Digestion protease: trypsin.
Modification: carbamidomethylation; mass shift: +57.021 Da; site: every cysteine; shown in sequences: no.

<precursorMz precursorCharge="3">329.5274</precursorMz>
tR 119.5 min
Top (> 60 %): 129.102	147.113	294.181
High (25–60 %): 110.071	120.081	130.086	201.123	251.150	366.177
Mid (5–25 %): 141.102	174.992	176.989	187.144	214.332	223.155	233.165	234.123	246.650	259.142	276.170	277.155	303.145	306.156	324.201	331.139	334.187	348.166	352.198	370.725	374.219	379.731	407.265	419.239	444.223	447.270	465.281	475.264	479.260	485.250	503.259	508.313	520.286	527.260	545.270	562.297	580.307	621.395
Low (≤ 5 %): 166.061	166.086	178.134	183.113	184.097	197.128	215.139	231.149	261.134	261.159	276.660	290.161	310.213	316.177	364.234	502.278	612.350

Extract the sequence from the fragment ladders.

Given a precursor m/z of 329.5274 and a charge of 3+, the neutral mass equals 985.560 Da.

Beginning at water plus a proton (19.018), read the y ions from the C-terminus:
y1 147.113: +128.095 = K
y2 294.181: +147.068 = F
y3 407.265: +113.084 = L/I
y4 508.313: +101.048 = T
y5 621.395: +113.082 = L/I
From the last y ion to the whole peptide (MH+): 365.17 = an unread stretch

b ladder, starting at 1.007 for a proton, read from the N-terminus:
b 366.177: +365.170 = an unread stretch
b 479.260: +113.083 = L/I
b 580.307: +101.047 = T
What remains between the final b ion and the whole peptide (MH+, less water)? 388.25 = an unread stretch

So far the sequence reads [365.170 Da]LTLFK, with masses in place of the unread parts. L = Leu or Ile.

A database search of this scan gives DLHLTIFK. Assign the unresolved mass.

DLH accounts for the 365.170 gap (calc. 365.170).
Whole peptide: calculated 985.560 Da, measured 985.560.

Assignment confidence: 0.99
Interpreted peaks: 110.071 -> imm(H); 120.081 -> imm(F); 129.102 -> y1-H2O; 130.086 -> y1-NH3; 147.113 -> y1; 187.144 -> internal LT-CO; 197.128 -> internal LT-H2O; 201.123 -> a2; 215.139 -> internal LT; 223.155 -> internal LH-CO; 233.165 -> internal IF-CO; 251.150 -> internal LH; 261.159 -> internal IF; 276.170 -> y2-H2O; 277.155 -> y2-NH3; 294.181 -> y2; 334.187 -> internal HLT-H2O; 348.166 -> b3-H2O; 352.198 -> internal HLT; 364.234 -> internal LHL; 366.177 -> b3; 370.725 -> y6-H2O++; 379.731 -> y6++; 407.265 -> y3; 465.281 -> internal LHLT; 479.260 -> b4; 508.313 -> y4; 562.297 -> b5-H2O; 580.307 -> b5; 621.395 -> y5